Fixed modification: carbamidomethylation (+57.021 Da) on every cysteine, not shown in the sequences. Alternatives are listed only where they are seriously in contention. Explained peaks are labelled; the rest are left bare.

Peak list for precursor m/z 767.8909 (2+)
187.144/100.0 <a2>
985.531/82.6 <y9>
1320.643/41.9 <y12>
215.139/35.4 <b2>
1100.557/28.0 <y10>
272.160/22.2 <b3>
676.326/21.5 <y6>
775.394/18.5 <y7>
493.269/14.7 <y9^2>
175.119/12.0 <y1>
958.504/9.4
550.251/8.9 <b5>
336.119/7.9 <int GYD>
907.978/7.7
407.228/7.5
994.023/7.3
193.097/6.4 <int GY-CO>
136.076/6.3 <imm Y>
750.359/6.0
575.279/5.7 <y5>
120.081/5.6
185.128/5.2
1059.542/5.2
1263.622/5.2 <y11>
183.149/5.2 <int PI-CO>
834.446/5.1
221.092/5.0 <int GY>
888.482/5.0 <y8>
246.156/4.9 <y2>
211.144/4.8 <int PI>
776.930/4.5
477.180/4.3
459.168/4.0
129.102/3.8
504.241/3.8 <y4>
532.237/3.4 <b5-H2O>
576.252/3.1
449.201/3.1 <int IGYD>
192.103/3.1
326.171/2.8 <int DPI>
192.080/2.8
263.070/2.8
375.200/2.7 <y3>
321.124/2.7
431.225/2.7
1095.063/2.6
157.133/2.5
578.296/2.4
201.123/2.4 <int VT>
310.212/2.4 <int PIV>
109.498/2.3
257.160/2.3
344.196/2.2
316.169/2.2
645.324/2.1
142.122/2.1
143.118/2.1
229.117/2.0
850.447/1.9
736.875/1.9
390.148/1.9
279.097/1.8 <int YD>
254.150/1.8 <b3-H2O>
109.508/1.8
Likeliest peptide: TIGYDPIVTAEEAR [very strong, 99%]
Intensity explained: 79%; Bonds covered: 12 of 13; Protein: D-3-phosphoglycerate dehydrogenase (PSYICH_LOCUS5887, A0A9P0CTQ6); Taxon: Psylliodes chrysocephalus; Precursor neutral mass: 1533.767 Da

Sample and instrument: Sample species: Psylliodes chrysocephalus. The study asks whether the microRNA pathway regulates obligatory summer dormancy (aestivation) in the cabbage stem flea beetle. Female adults fed dsRNA against Dicer-1 and Drosha, or control dsRNA against GFP, were sampled before aestivation (5 days) and during aestivation (15 days), with controls also at 30 days. Whole-body proteomes were compared by label-free quantification. Experimental condition: material: whole body, adult females (pool of 4). Proteolytic enzyme: trypsin. MS2 spectra: HCD, acquired on Q Exactive.